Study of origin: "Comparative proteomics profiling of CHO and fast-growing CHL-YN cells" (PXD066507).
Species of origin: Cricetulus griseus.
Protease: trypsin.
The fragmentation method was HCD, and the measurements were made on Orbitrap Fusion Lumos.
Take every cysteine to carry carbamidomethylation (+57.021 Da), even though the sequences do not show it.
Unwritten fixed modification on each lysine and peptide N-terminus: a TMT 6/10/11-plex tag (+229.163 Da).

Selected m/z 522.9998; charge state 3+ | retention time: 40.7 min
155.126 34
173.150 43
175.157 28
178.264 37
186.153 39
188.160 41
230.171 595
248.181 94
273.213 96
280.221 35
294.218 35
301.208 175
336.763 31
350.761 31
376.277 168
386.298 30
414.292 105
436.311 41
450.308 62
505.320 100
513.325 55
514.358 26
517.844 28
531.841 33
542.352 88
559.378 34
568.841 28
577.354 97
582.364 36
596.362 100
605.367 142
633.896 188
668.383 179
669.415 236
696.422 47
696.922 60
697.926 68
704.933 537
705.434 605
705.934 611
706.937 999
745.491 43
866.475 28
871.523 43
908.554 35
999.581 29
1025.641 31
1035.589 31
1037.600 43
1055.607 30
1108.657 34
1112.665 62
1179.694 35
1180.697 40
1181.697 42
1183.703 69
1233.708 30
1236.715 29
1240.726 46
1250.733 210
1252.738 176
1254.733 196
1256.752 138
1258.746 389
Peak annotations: {"230.171": "intact tag", "273.213": "a1", "301.208": "b1", "376.277": "y1", "386.298": "a2", "414.292": "b2", "450.308": "b4²⁺", "505.320": "y2", "513.325": "y4²⁺", "514.358": "a3", "531.841": "b5²⁺", "542.352": "b3", "568.841": "y5-NH3²⁺", "577.354": "y5²⁺", "596.362": "b6²⁺", "633.896": "y6²⁺", "668.383": "y3", "1025.641": "y4"}
Hits:
  ALQKYEK - 99%
Elemental formula: C64[13C]12H126N13[15N]3O18; Mass error: +1.7 ppm; Intensity explained: 28%; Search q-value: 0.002; Source protein: T-complex protein 1 subunit epsilon (Cct5, G3H7K5); Species: Cricetulus griseus; Neutral mass: 1565.978 Da; Order not fixed by the main ion series: none